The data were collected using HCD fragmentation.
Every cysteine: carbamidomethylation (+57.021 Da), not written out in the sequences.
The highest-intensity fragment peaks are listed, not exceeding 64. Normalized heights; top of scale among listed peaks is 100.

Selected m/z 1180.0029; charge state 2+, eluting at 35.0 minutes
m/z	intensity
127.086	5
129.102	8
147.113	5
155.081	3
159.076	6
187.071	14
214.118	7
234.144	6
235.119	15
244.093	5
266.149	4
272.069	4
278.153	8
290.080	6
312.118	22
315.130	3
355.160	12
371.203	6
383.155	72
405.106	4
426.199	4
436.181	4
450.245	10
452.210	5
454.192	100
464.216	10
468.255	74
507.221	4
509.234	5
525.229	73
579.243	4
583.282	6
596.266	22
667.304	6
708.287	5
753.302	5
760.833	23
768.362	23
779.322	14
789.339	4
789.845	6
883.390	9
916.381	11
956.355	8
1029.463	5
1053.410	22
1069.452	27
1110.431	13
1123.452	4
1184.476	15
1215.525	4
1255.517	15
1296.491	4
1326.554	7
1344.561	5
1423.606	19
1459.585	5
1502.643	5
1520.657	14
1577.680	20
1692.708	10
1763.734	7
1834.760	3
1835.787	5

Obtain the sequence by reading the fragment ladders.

The precursor at m/z 1180.0029 with charge 2+ has a neutral mass of 2357.991 Da.

y ions, from the C-terminus, starting at water plus a proton (19.018):
y1 147.113: +128.095 = K
y2 234.144: +87.031 = S
y3 371.203: +137.059 = H
y4 468.255: +97.052 = P
y5 583.282: +115.027 = D
y7 768.362: +185.080 = a gap (could be A + N, or G + Q, in either order)
y8 883.390: +115.028 = D
y ion 1069.452: +186.062 = a gap (could be W, or A + D, or E + G, in either order)
y ion 1184.476: +115.024 = D
y ion 1255.517: +71.041 = A
y ion 1326.554: +71.037 = A
y ion 1423.606: +97.052 = P
y ion 1520.657: +97.051 = P
y ion 1577.680: +57.023 = G
y ion 1692.708: +115.028 = D
y ion 1763.734: +71.026 = A
What remains between the final y ion and the whole peptide (MH+)? 595.26 = a stretch that the mass alone does not identify

b series, read from the N-terminus, beginning at a proton (1.007):
b ion 312.118: +311.111 = a stretch that the mass alone does not identify
b ion 383.155: +71.037 = A
b ion 454.192: +71.037 = A
b ion 525.229: +71.037 = A
b ion 596.266: +71.037 = A
b ion 667.304: +71.038 = A

What the steps support is {311.111}AAAAADGPPAAD{186.062}D{185.080}DPHSK; they leave the rest open.

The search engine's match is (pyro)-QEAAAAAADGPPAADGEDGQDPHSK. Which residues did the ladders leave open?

Gap 311.111 -> (pyro)-QEA (311.112)
Gap 186.062 -> GE (186.064)
Gap 185.080 -> GQ (185.080)
The whole peptide comes to 2358.000 Da, against 2357.991 measured.

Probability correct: 0.99
Ions assigned: 147.11 -> y1 +K, 234.14 -> y2 +S, 371.20 -> y3 +H, 468.26 -> y4 +P, 583.28 -> y5 +D, 768.36 -> y7 +GQ, 883.39 -> y8 +D, 1069.45 -> y10 +GE, 1184.48 -> y11 +D, 1255.52 -> y12 +A, 1326.55 -> y13 +A, 1423.61 -> y14 +P, 1520.66 -> y15 +P, 760.83 -> y15^2, 1577.68 -> y16 +G, 789.34 -> y16^2, 1692.71 -> y17 +D, 1763.73 -> y18 +A, 312.12 -> b3 +(pyro)-QEA, 383.16 -> b4 +A, 454.19 -> b5 +A, 525.23 -> b6 +A, 596.27 -> b7 +A, 667.30 -> b8 +A, 129.10 -> y1-H2O, 450.25 -> y4-H2O, 1502.64 -> y15-H2O, 436.18 -> b5-H2O, 507.22 -> b6-H2O, 579.24 -> b7-NH3, 1459.59 -> b17-NH3, 355.16 -> a4, 426.20 -> a5, 127.09 -> int(GP-CO), 155.08 -> int(GP), 159.08 -> int(AD-CO), 187.07 -> int(AD), 214.12 -> int(AAA), 235.12 -> int(PH), 244.09 -> int(QD), 266.15 -> int(PPA), 315.13 -> int(AADG), 452.21 -> int(PPAAD), 509.23 -> int(PPAADG), 789.85 -> y16^2+i